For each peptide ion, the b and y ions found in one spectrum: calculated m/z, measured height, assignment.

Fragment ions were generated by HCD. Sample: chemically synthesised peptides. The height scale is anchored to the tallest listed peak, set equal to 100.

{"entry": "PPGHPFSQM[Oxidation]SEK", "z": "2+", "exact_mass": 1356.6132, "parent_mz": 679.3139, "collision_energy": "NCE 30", "msms": {"147.113": [32, "y1"],"195.113": [5, "b2"],"252.134": [11, "b3"],"276.155": [10, "y2"],"363.187": [15, "y3"],"389.193": [97, "b4"],"424.706": [3, "b8^2"],"485.221": [3, "y8^2"],"498.224": [8, "b9^2"],"510.223": [11, "y4"],"541.740": [3, "b10^2"],"553.750": [8, "y9^2"],"582.261": [9, "y10^2"],"606.261": [9, "b11^2"],"630.788": [100, "y11^2"],"633.314": [12, "b6"],"725.313": [10, "y6"],"848.405": [14, "b8"],"872.382": [4, "y7"],"969.435": [94, "y8"],"995.440": [5, "b9"],"1082.472": [4, "b10"],"1106.494": [4, "y9"],"1163.515": [13, "y10"],"1211.515": [11, "b11"],"1260.568": [8, "y11"]}}

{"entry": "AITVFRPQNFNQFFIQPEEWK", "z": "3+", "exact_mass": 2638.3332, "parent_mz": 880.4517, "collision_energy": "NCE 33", "msms": {"147.113": [11, "y1"],"185.128": [36, "b2"],"286.176": [21, "b3"],"333.192": [32, "y2"],"385.245": [4, "b4"],"462.235": [16, "y3"],"532.313": [2, "b5"],"587.822": [3, "b10^2"],"591.277": [6, "y4"],"644.844": [5, "b11^2"],"688.330": [100, "y5"],"708.873": [18, "b12^2"],"782.407": [9, "b13^2"],"816.389": [17, "y6"],"913.525": [6, "b8"],"929.473": [26, "y7"],"1027.568": [11, "b9"],"1076.541": [31, "y8"],"1128.055": [5, "y17^2"],"1174.637": [9, "b10"],"1177.589": [4, "y18^2"],"1223.609": [15, "y9"],"1228.113": [9, "y19^2"],"1288.680": [14, "b11"],"1416.738": [5, "b12"],"1563.807": [5, "b13"]}}

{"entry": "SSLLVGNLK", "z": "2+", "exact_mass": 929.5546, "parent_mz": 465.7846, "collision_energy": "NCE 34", "msms": {"147.113": [11, "y1"],"175.071": [22, "b2"],"260.197": [14, "y2"],"288.155": [23, "b3"],"322.211": [1, "y6^2"],"374.240": [9, "y3"],"401.239": [5, "b4"],"431.261": [64, "y4"],"530.330": [100, "y5"],"643.414": [79, "y6"],"756.498": [24, "y7"],"843.530": [3, "y8"]}}